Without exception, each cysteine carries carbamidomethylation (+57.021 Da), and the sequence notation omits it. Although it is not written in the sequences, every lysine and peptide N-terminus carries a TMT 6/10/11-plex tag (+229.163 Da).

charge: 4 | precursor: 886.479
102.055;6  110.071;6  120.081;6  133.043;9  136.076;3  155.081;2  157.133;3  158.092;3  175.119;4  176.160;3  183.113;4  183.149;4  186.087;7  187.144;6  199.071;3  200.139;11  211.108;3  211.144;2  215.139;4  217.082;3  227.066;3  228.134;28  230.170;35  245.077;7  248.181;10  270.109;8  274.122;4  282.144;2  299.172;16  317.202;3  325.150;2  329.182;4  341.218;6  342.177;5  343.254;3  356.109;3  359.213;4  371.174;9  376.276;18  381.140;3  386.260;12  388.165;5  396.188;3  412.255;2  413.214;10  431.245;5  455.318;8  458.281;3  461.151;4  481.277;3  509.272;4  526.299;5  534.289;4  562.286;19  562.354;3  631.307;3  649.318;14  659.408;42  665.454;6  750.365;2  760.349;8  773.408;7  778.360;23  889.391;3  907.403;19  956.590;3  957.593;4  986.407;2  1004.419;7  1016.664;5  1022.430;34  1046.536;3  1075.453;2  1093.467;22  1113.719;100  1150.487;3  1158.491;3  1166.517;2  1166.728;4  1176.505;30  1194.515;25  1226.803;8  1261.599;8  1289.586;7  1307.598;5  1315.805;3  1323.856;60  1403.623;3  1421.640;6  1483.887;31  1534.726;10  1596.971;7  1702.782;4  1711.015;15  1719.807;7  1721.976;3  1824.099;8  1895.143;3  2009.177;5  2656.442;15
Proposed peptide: SGGMSEEDATLNLNAINLCPLPKPWK
Confidence: confident
Close rivals: nothing close
Modifications: only the fixed ones
Elemental formula: C148[13C]12H259N36[15N]3O46S2
Calculated mass: 3541.8881 Da
Share of listed intensity explained: 83%
Backbone bonds with an ion: 24 of 25
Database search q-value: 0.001
From protein: Fructose-bisphosphate aldolase B (ALDOB, P05062)
Location: 272-297
Protein's organism: Homo sapiens
Neutral mass: 3541.887 Da
Order not shown by the fragments: none
Assigned peaks:
y1	376.276
y2	562.354
y3	659.408
y4	1016.664
y5	1113.719
y6	1226.803
y7	1323.856
y8	1483.887
y9	1596.971
y10	1711.015
y11	1824.099
y12	1895.143
y13	2009.177
b1	317.202
b3	431.245
b4	562.286
b5	649.318
b6	778.360
b7	907.403
b8	1022.430
b9	1093.467
b10	1194.515
b11	1307.598
b12	1421.640
b13	1534.726
b15	1719.807
b5-18	631.307
b6-18	760.349
b7-18	889.391
b8-18	1004.419
b9-18	1075.453
b10-18	1176.505
b11-18	1289.586
b12-18	1403.623
b15-17	1702.782
a4	534.289
a6	750.365
a10	1166.517
internal NA-28	158.092
internal PL-28	183.149
internal NA	186.087
internal TL-28	187.144
internal SE-18	199.071
internal LN-28	200.139
internal PL	211.144
internal TL	215.139
internal SE	217.082
internal ED-18	227.066
internal LN	228.134
internal ED	245.077
internal LC	274.122
internal LNA	299.172
internal TLN	329.182
internal LNL	341.218
internal NLN	342.177
internal LCP	371.174
internal NLC	388.165
internal LNAI	412.255
internal NLNA	413.214
internal PK	455.318
internal SEED	461.151
internal PLPK	665.454
imm(E)	102.055
imm(C(cam))	133.043
tag ion	230.170

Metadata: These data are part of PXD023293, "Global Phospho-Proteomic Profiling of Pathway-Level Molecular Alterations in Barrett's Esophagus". Sample from Homo sapiens. Experimental condition: material: esophageal biopsy; multiplexed: Barrett's esophagus, paired adjacent normal and non-Barrett's control biopsies. Digestion of the proteins employed trypsin. The experiment used Q Exactive HF-X as its mass spectrometer. Fragments with a clear isotope pattern were recalculated as singly charged ions.